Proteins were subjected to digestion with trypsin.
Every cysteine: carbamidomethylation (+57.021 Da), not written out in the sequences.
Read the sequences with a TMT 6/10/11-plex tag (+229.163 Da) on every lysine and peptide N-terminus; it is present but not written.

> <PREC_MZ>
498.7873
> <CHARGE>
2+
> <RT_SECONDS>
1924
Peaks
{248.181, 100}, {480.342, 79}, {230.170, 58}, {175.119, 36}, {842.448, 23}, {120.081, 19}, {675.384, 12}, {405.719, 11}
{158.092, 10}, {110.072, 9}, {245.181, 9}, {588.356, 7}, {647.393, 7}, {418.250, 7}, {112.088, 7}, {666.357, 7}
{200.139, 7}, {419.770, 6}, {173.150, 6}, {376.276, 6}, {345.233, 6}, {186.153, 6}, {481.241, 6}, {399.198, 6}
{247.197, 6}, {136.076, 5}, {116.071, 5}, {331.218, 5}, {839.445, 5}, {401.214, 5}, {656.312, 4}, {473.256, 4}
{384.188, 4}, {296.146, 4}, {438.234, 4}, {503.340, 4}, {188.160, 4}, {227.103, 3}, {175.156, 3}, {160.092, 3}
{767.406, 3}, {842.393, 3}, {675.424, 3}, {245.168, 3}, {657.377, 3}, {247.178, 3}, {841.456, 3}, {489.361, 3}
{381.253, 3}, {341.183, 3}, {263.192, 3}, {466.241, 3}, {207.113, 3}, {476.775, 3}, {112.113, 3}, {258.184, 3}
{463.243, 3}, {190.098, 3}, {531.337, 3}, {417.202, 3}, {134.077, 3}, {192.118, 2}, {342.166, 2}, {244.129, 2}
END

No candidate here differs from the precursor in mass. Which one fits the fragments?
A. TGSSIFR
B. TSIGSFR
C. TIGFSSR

Option B.

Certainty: 0.99
Interpreted peaks: 112.088 [immonium R-NH3], 120.081 [immonium F], 158.092 [y1-NH3+], 175.119 [y1+], 230.170 [cleaved tag], 331.218 [b1+], 418.250 [b2+], 466.241 [y4+], 503.340 [a3+], 531.337 [b3+], 588.356 [b4+], 647.393 [a5+], 657.377 [b5-H2O+], 666.357 [y6+], 675.384 [b5+]